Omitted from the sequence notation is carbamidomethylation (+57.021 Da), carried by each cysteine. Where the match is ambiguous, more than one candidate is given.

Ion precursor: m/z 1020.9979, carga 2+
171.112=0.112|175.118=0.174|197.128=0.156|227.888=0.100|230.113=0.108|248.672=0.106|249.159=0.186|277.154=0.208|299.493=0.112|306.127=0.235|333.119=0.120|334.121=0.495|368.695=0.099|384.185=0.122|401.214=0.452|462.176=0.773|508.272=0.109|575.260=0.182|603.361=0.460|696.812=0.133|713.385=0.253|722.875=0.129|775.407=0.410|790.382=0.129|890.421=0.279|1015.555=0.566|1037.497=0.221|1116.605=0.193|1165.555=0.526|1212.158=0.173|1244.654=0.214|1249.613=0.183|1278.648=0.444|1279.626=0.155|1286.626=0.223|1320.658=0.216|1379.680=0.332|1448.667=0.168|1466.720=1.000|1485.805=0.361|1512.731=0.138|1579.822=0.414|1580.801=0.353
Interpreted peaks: y1+ +R (175.118) | y3+ +PE (401.214) | y6+ +FNL (775.407) | y7+ +D (890.421) | y8+ +F (1037.497) | y9+ +Q (1165.555) | y10+ +I (1278.648) | y11+ +T (1379.680) | y12+ +S (1466.720) | y13+ +L (1579.822) | b2+ +M(+15.99)W (334.121) | b3+ +Q (462.176) | b4+ +L (575.260) | y3-NH3+ (384.185) | a2+ (306.127)
Possible peptides:
#1 M(+15.99)WQLSTIQFDFNLPER | 99%
Mods: oxidation on M1
Formula: C93H137N23O27S
Theoretical neutral mass: 2039.9775 Da
Precursor mass error: +1.8 ppm
Explained intensity: 53%
Cleavages seen: 11 of 15
Neutral mass: 2039.981 Da
Order not fixed by the main ion series: M1-W2, F11-L13, P14-E15

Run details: Taxon: Aquifex aeolicus. Recorded for this sample: strain: VF5; material: cells; medium: SME mineral medium with H2/CO2 and thiosulfate; time: late exponential phase; extract: soluble fraction. The sample was digested using trypsin. For these measurements the instrument was Q Exactive and fragmentation was done by HCD.